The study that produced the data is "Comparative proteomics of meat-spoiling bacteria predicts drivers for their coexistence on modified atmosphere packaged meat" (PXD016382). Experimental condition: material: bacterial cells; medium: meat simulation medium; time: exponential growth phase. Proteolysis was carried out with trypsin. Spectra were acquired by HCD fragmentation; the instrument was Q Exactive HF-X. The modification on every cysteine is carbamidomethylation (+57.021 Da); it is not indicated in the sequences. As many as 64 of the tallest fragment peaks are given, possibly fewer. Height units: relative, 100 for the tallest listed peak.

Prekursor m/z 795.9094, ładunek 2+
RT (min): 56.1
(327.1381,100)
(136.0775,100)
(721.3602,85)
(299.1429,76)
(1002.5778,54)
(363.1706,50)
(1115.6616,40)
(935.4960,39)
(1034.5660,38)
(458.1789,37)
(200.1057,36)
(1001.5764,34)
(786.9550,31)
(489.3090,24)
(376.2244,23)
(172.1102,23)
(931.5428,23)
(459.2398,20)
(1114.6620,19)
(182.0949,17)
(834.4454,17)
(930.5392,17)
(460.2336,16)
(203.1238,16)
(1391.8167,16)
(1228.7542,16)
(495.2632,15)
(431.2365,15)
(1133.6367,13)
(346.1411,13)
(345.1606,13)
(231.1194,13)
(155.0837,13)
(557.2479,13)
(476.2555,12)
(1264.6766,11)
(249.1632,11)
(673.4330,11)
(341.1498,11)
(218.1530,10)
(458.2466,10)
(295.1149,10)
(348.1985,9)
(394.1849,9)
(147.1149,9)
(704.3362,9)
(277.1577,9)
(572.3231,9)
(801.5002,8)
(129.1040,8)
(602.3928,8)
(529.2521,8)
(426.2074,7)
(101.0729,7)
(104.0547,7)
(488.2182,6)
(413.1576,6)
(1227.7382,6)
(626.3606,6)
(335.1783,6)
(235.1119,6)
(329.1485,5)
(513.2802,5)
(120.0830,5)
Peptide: YYMVVTLPENFSK
Probability: 0.99
Molecular formula: C75H111N15O21S
Explained intensity: 51%
Bonds covered: 8 of 12
Species: Carnobacterium maltaromaticum
Precursor neutral mass: 1589.804 Da
Peak assignments:
immonium M: 104.0547
immonium F: 120.0830
y1-18: 129.1040
immonium Y: 136.0775
y1: 147.1149
int MV-28: 203.1238
int MV: 231.1194
int FS: 235.1119
int YM: 295.1149
a2: 299.1429
b2: 327.1381
int PEN: 341.1498
int YMV: 394.1849
int MVVT: 431.2365
b3: 458.1789
int PENF: 488.2182
y4: 495.2632
a4: 529.2521
b4: 557.2479
y6-17: 704.3362
y6: 721.3602
y7: 834.4454
y8: 935.4960
y9: 1034.5660
y10: 1133.6367
y11: 1264.6766
Further peaks fit a co-eluting peptide: QAYLLAEQAILGTAK, 2+, precursor 795.46. Ions: b2 200.1057, y2 218.1530, b3 363.1706, y4 376.2244, b4 476.2555, y5 489.3090, y6 602.3928, y7 673.4330, y9 930.5392, y10 1001.5764, y11 1114.6620, y12 1227.7382